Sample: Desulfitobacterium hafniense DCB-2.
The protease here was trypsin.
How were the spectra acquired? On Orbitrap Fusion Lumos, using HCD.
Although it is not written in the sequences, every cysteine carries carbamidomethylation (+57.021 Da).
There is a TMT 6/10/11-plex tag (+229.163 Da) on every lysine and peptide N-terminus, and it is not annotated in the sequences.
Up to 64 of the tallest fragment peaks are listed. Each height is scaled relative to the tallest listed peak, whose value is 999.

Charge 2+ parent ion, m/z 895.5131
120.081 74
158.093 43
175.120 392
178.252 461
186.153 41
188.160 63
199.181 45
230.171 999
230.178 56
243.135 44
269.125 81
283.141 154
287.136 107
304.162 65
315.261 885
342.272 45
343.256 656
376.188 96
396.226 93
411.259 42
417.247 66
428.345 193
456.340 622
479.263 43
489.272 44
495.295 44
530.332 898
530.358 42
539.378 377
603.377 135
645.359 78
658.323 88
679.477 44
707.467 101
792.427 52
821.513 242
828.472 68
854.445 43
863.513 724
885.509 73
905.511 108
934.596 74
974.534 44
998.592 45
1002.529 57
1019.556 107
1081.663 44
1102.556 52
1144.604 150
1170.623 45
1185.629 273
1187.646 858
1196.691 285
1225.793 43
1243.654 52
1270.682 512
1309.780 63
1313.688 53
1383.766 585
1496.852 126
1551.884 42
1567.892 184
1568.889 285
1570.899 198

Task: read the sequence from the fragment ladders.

The precursor has m/z 895.5131 and charge 2+, which gives a neutral mass of 1789.012 Da.

y ions, from the C-terminus, starting at water plus a proton (19.018):
y1 175.120: +156.102 = R
y2 304.162: +129.042 = E
y3 417.247: +113.085 = L/I
y4 530.332: +113.085 = L/I
y5 645.359: +115.027 = D
y6 792.427: +147.068 = F
y7 905.511: +113.084 = L/I
y8 1019.556: +114.045 = N
y10 1187.646: +168.090 = a gap that fits A + P (order open)
Gap from the last y ion to MH+: 602.37 = a stretch that the mass alone does not identify

b series, N-terminal residue first, counted from a proton (1.007):
b1 343.256: +342.249 = L/I with the terminal +229.16
b2 456.340: +113.084 = L/I
b3 603.377: +147.037 = M(+15.99)
b? 885.509: +282.132 = a stretch that the mass alone does not identify
b? 998.592: +113.083 = L/I

Combined: LLM(ox)[gap 168.090]NLFDLLER. These steps give only the mass of each gap. Read L as L or I.

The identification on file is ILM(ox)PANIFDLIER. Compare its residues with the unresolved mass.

PA weighs 168.090, for the gap of 168.090.
Calculated mass 1789.001 Da; observed 1789.012 Da.

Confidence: very high
Peak annotations: [(120.081, "immonium F"), (158.093, "y(1)-NH3+"), (175.120, "y(1)+"), (230.171, "intact tag"), (243.135, "IE internal"), (283.141, "PAN internal"), (287.136, "y(2)-NH3+"), (304.162, "y(2)+"), (315.261, "a(1)+"), (343.256, "b(1)+"), (376.188, "IFD internal"), (396.226, "PANI internal"), (417.247, "y(3)+"), (428.345, "a(2)+"), (456.340, "b(2)+"), (489.272, "IFDL internal"), (530.332, "y(4)+"), (539.378, "b(3)-CH4SO+"), (603.377, "b(3)+"), (645.359, "y(5)+"), (658.323, "PANIFD internal"), (707.467, "b(5)-CH4SO+"), (792.427, "y(6)+"), (821.513, "b(6)-CH4SO+"), (863.513, "precursor-CH4SO++"), (885.509, "b(6)+"), (905.511, "y(7)+"), (934.596, "b(7)-CH4SO+"), (998.592, "b(7)+"), (1002.529, "y(8)-NH3+"), (1019.556, "y(8)+"), (1081.663, "b(8)-CH4SO+"), (1170.623, "y(10)-NH3+"), (1187.646, "y(10)+"), (1196.691, "b(9)-CH4SO+"), (1243.654, "b(9)-NH3+"), (1270.682, "y(11)-CH4SO+"), (1309.780, "b(10)-CH4SO+"), (1383.766, "y(12)-CH4SO+")]